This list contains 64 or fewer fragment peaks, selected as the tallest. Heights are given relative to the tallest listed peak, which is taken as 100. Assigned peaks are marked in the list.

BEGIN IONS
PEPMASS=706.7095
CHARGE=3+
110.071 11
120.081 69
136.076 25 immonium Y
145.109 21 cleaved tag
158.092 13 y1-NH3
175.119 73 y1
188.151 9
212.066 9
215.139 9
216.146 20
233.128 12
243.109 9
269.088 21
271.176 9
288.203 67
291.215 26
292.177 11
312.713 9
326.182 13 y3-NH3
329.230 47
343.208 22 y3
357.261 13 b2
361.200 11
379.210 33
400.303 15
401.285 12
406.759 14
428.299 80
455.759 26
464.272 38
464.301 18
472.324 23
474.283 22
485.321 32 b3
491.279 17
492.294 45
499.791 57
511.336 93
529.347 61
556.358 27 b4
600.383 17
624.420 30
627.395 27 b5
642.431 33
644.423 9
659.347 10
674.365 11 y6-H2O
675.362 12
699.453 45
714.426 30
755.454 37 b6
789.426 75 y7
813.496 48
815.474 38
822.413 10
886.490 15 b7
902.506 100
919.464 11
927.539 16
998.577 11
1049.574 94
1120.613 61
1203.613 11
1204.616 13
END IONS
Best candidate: (+144.10)-LVQAAQMLQSDPYSVPAR
Match confidence: very strong
Error: +0.3 ppm; Explained intensity: 21%; Bond coverage: 9 of 17; Protein's organism: Mus musculus; Neutral mass: 2117.107 Da; Residues the ladder does not order: L1-V2, L8-D11, P12-V15, P16-A17

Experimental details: Sample organism: Mus musculus. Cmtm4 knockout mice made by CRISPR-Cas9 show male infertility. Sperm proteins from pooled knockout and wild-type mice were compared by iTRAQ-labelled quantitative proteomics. Conditions of this sample: material: sperm; itraq mix: Cmtm4 knockout and wild type. The proteins were cleaved with trypsin. Analysis was carried out on Q Exactive.